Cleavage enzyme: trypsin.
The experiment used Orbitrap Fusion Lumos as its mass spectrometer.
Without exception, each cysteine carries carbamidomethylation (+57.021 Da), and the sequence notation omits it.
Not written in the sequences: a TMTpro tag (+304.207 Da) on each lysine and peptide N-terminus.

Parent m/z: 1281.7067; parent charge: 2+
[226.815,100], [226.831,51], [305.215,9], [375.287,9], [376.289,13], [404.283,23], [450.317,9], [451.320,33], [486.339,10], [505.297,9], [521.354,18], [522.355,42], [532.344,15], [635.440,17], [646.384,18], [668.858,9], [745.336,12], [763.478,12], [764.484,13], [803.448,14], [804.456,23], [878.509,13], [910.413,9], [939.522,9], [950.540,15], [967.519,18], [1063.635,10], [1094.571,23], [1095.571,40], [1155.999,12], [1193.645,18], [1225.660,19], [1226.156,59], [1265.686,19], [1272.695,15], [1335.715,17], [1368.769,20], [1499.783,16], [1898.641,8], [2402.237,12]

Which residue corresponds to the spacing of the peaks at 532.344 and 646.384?
gap=114.040; residue=asparagine (N); residue mass=114.043

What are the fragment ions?
y1 451.320
y2 522.355
y3 635.440
y4 764.484
y6 950.540
y7 1063.635
y10 1368.769
b1 404.283
b2 532.344
b3 646.384
b5 804.456
b6 967.519
b7 1095.571
b9 1265.686
b11 1499.783
a1 376.289
a6 939.522
prec-H2O^2 1272.695
cleaved tag 305.215

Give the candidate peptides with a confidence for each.
VQNASYQVAAYLADEIAK
Confidence: confident, 99%
Next best: none close

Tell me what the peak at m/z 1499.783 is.
Identity of m/z 1499.783: b11 - the first 11 residues (VQNASYQVAAY), charge 1+.

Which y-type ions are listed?
y1, y2, y3, y4, y6, y7 and y10.

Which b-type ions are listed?
b1, b2, b3, b5, b6, b7, b9 and b11.

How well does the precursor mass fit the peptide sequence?
m/z calculated: 1281.7066. Resulting error: +0.1 ppm.